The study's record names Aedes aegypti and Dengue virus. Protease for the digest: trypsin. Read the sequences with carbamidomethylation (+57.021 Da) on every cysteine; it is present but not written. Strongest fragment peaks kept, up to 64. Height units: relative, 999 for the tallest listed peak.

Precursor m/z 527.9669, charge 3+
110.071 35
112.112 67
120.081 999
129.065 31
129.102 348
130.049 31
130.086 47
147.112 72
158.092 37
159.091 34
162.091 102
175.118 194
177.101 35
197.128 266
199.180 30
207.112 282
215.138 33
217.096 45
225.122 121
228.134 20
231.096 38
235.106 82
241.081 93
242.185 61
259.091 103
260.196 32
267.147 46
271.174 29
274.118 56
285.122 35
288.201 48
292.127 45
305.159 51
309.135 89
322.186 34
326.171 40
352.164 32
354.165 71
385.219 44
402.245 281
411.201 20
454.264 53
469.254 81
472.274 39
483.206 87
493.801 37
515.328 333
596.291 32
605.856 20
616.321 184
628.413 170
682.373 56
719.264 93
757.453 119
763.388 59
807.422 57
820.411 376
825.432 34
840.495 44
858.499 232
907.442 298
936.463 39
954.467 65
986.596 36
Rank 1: [-17.0265]-QLEELKTELLNLR (very high, 99%)
Modifications: cyclisation to pyroglutamate on the N-terminus; Formula: C70H120N18O23; Monoisotopic mass: 1580.8774 Da; Mass error: +0.9 ppm; Explained intensity: 46%; Backbone bonds with an ion: 11 of 12; Protein match: Large ribosomal subunit protein uL29 (AaeL_AAEL005629, Q0IFF0); Protein positions: 20-32; Order taken from the database: Q1-L2
Labelled peaks:
175.118 → y(1)+
288.201 → y(2)+
402.245 → y(3)+
515.328 → y(4)+
628.413 → y(5)+
757.453 → y(6)+
858.499 → y(7)+
986.596 → y(8)+
493.801 → y(8)++
225.122 → b(2)+
354.165 → b(3)+
483.206 → b(4)+
596.291 → b(5)+
825.432 → b(7)+
954.467 → b(8)+
158.092 → y(1)-NH3+
271.174 → y(2)-NH3+
385.219 → y(3)-NH3+
840.495 → y(7)-H2O+
605.856 → y(10)-H2O++
207.112 → b(2)-H2O+
807.422 → b(7)-H2O+
936.463 → b(8)-H2O+
197.128 → a(2)+
326.171 → a(3)+
228.134 → int LN
231.096 → int TE
241.081 → int EE-H2O
242.185 → int LK
259.091 → int EE
472.274 → int ELKT